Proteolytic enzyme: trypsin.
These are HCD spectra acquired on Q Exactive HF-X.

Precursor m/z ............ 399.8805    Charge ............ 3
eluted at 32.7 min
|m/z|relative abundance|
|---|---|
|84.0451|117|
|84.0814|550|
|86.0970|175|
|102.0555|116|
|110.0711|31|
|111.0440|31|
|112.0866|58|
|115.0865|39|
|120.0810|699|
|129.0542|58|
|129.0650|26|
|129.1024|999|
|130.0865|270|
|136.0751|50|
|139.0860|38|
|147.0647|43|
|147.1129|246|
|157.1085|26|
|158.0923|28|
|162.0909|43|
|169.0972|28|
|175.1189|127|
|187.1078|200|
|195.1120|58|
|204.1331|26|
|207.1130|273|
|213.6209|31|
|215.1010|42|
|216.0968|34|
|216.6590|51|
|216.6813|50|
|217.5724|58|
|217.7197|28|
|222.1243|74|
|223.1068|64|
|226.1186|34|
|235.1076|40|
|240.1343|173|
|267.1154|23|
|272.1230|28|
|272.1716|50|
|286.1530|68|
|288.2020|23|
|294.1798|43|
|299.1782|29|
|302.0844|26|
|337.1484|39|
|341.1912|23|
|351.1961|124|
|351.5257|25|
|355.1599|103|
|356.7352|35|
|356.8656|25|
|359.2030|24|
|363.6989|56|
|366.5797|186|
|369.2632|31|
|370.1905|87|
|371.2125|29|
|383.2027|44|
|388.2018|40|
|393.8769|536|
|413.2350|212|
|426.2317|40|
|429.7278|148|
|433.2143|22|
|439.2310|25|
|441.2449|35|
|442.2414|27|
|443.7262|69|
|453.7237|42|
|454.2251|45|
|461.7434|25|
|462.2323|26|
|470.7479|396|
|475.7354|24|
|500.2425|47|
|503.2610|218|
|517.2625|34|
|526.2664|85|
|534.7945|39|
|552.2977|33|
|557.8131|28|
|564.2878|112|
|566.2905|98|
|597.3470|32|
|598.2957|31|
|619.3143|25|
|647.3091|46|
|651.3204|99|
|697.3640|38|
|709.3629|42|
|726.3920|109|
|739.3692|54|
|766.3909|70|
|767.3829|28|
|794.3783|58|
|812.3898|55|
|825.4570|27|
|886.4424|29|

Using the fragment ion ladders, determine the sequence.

Precursor m/z = 399.8805, charge = 3+, neutral mass = 1196.620 Da.

y ions, from the C-terminus, starting at water plus a proton (19.018):
y1 147.1129: +128.0951 = K
y2 294.1798: +147.0669 = F
y3 441.2449: +147.0651 = F
y4 597.3470: +156.1021 = R
y5 726.3920: +129.0450 = E
y6 825.4570: +99.0650 = V
From the final y ion to the full peptide (MH+): 372.17 = a mass that would fit W + W

That gives {372.17}VERFFK; these steps do not settle the rest.

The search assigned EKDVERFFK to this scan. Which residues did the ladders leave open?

- EKD: calculated 372.164, observed 372.17
Whole peptide: calculated 1196.619 Da, measured 1196.620.

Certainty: confident, 99%
Fragment ions:
147.1129,y1
294.1798,y2
441.2449,y3
597.3470,y4
299.1782,y4++
726.3920,y5
363.6989,y5++
825.4570,y6
413.2350,y6++
470.7479,y7++
534.7945,y8++
356.8656,y8+++
526.2664,b8++
129.1024,y1-H2O
130.0865,y1-NH3
709.3629,y5-NH3
461.7434,y7-H2O++
462.2323,y7-NH3++
240.1343,b2-H2O
355.1599,b3-H2O
454.2251,b4-H2O
739.3692,b6-H2O
370.1905,b6-H2O++
886.4424,b7-H2O
443.7262,b7-H2O++
517.2625,b8-H2O++
102.0555,a1
393.8769,p-H2O+++
500.2425,internal-DVER
84.0451,immonium E-H2O
84.0814,immonium K-NH3
112.0866,immonium R-NH3
120.0810,immonium F